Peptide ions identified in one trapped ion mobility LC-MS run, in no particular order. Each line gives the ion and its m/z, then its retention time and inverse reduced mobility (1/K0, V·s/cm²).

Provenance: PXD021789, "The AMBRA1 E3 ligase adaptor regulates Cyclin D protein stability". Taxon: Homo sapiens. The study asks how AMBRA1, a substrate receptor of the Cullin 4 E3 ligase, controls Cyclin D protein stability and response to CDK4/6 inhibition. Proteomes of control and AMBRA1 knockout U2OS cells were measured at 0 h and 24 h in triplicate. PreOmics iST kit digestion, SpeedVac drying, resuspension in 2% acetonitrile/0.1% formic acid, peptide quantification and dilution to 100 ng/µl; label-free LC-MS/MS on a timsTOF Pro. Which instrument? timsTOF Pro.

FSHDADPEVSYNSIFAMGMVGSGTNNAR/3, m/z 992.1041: 26.7 min, 1/K0 1.028
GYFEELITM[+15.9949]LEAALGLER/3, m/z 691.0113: 47.0 min, 1/K0 0.964
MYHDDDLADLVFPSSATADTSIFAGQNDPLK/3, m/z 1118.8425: 33.2 min, 1/K0 1.105
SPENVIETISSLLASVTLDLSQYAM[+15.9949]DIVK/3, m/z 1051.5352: 47.4 min, 1/K0 1.268
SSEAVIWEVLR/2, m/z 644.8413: 27.6 min, 1/K0 0.980
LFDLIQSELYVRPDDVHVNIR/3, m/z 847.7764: 29.4 min, 1/K0 1.019
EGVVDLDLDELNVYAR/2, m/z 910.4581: 29.1 min, 1/K0 1.125
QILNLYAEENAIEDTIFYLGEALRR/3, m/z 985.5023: 46.8 min, 1/K0 1.137
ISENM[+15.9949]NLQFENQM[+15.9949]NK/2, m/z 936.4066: 12.5 min, 1/K0 1.102
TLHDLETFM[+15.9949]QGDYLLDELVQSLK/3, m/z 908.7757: 40.1 min, 1/K0 1.026
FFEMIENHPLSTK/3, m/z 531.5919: 20.3 min, 1/K0 0.856
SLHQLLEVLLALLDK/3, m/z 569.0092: 47.0 min, 1/K0 0.871
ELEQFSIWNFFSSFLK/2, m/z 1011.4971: 47.0 min, 1/K0 1.189
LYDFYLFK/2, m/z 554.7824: 27.1 min, 1/K0 0.884
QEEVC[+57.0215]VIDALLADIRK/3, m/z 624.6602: 33.6 min, 1/K0 0.920